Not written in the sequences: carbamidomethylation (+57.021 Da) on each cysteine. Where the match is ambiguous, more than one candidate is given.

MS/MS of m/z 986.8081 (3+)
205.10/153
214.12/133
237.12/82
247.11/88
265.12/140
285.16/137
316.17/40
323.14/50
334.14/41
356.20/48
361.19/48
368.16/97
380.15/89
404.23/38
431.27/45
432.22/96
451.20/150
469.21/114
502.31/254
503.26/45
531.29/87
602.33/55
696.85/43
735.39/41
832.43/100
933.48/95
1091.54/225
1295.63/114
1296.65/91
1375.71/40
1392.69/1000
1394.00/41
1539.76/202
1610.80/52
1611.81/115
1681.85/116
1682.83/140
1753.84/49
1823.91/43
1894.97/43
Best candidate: GFYTYDAFVAAAAAFPGFGTTGSADAQKR
Confidence: 0.99
Mods: none | Calculated mass: 2957.3984 Da | Matched intensity: 79% | Measured neutral mass: 2957.402 Da | Order not shown by the fragments: G1-F2, Y5-A10, G17-F18, G19-T20, G22-D25, Q27-R29
Peak labels: 205.10 -> b2, 214.12 -> int AAA, 237.12 -> int YT-28, 247.11 -> int YT-18, 265.12 -> int YT, 285.16 -> int AAAA, 316.17 -> int AFP, 334.14 -> int DAF, 361.19 -> int AAAF, 368.16 -> b3, 380.15 -> int TYD, 431.27 -> y3, 451.20 -> b4-18, 469.21 -> b4, 502.31 -> y4, 696.85 -> y14^2, 832.43 -> y8, 933.48 -> y9, 1091.54 -> y11, 1295.63 -> y13, 1392.69 -> y14, 1539.76 -> y15, 1610.80 -> y16, 1681.85 -> y17, 1823.91 -> y19

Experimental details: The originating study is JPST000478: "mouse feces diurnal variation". Sample conditions: organism: Mus musculus; material: feces. The proteins underwent trypsin digestion. Instrument: Q Exactive.